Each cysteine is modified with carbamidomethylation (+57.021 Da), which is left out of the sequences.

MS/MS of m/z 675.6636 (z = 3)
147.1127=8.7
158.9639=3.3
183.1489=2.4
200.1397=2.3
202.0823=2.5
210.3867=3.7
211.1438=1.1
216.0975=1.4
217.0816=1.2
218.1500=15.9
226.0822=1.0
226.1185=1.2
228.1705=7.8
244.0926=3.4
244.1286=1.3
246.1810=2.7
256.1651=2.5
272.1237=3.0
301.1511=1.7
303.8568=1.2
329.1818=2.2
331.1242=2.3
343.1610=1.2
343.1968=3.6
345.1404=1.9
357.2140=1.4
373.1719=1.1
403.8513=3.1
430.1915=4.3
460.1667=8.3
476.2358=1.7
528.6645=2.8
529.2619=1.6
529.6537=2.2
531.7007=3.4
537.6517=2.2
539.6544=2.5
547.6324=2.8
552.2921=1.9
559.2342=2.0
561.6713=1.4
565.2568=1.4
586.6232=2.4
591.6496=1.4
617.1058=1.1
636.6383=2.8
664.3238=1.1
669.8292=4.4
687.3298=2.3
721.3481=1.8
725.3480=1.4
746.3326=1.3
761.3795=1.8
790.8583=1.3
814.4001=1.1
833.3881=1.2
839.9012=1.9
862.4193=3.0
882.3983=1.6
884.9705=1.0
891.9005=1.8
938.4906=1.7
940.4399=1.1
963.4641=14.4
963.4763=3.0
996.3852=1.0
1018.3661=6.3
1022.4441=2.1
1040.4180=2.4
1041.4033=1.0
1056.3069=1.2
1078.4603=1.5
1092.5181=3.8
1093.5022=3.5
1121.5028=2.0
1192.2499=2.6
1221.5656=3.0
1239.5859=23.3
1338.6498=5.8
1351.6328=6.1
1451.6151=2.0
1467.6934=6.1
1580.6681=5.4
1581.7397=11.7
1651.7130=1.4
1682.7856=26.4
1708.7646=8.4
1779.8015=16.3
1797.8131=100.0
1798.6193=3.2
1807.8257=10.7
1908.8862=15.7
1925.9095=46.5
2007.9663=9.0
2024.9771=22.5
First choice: VKDTNEVFETTREEEAK
ID confidence: high, 99%
Chemical formula: C85H137N23O34; Bonds covered: 15 of 16; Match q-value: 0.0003; Residues whose order the peaks leave open: R12-E13
Interpreted peaks: 147.1127 (y1); 200.1397 (y2-H2O); 211.1438 (b2-NH3); 216.0975 (int. TN); 217.0816 (int. DT); 218.1500 (y2); 226.0822 (int. NE-H2O); 228.1705 (b2); 244.0926 (int. NE); 244.1286 (int. KD); 329.1818 (y3-H2O); 331.1242 (int. DTN); 343.1610 (int. NEV); 343.1968 (b3); 345.1404 (int. TNE); 460.1667 (int. DTNE); 476.2358 (y4); 669.8292 (y11++); 687.3298 (b6); 725.3480 (y12-H2O++); 761.3795 (y6); 833.3881 (y14-NH3++); 839.9012 (b14++); 862.4193 (y7); 963.4641 (y16++); 963.4763 (y8); 1092.5181 (y9); 1221.5656 (y10-H2O); 1239.5859 (y10); 1338.6498 (y11); 1467.6934 (y12); 1581.7397 (y13); 1682.7856 (y14); 1779.8015 (y15-H2O); 1797.8131 (y15); 1807.8257 (b15); 1908.8862 (y16-NH3); 1925.9095 (y16); 2024.9771 (precursor)

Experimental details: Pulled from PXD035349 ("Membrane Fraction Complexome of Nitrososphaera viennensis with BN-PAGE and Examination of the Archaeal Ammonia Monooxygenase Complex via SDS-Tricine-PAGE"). This sample is of Nitrososphaera viennensis EN76 origin. Recorded for this sample: strain: EN76; material: membrane fraction; medium: freshwater medium with ammonium chloride and pyruvate; setting: continuous bioreactor culture; extract: n-dodecyl-beta-D-maltoside solubilised membrane proteins, gel bands. Cleavage enzyme: trypsin. The mass spectrometer used for acquisition was Q Exactive HF. Processing: isotope clusters collapsed and converted to charge 1; other peaks left as measured.